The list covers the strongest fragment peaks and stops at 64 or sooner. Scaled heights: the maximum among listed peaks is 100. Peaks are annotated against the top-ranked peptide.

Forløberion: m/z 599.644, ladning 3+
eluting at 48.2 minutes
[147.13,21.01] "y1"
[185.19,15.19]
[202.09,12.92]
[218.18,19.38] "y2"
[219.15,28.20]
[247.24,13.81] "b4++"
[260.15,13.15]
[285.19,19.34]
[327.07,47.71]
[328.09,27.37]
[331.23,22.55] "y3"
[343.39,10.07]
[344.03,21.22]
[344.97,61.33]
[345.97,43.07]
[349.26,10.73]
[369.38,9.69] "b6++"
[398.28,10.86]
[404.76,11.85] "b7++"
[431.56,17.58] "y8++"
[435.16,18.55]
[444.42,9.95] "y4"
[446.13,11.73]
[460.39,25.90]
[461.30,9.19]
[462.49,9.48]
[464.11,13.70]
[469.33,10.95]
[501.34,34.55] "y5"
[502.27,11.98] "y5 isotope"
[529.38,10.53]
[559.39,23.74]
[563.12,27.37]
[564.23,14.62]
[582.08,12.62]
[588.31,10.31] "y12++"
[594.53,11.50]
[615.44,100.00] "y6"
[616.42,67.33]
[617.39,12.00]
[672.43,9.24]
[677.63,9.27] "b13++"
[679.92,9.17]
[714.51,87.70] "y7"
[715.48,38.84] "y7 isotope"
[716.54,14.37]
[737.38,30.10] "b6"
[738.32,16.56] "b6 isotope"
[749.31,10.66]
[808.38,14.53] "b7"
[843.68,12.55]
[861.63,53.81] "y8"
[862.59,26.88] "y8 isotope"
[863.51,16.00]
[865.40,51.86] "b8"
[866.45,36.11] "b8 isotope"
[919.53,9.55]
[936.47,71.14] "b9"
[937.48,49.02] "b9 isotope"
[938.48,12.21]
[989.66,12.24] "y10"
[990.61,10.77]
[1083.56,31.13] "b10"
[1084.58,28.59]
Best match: KYSNEDAGAFVNGLLAK
ID confidence: 99%
Not ruled out: nothing close
Elemental formula: C80H125N21O26 | Theoretical neutral mass: 1795.9105 Da | Explained intensity: 53% | Bonds covered: 13 of 16 | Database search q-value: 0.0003 | Source protein: Transcription antitermination protein NusB (nusB, B8I3B0) | Position in protein: 111-127 | Order taken from the database: K1-N4

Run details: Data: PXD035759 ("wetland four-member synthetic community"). Conditions of this sample: organism: Ruminiclostridium cellulolyticum + Desulfovibrio vulgaris + Methanospirillum hungatei + Methanosaeta concilii; strain: H10 + Hildenborough + JF-1 + GP6; material: cells (quad-culture cell pellet); medium: modified VM medium with 10 g/L cellulose. Cleavage enzyme: trypsin. The measurements used LTQ Orbitrap Elite as the mass spectrometer and HCD for fragmentation. The fragment scans are low resolution (about ±0.5 m/z).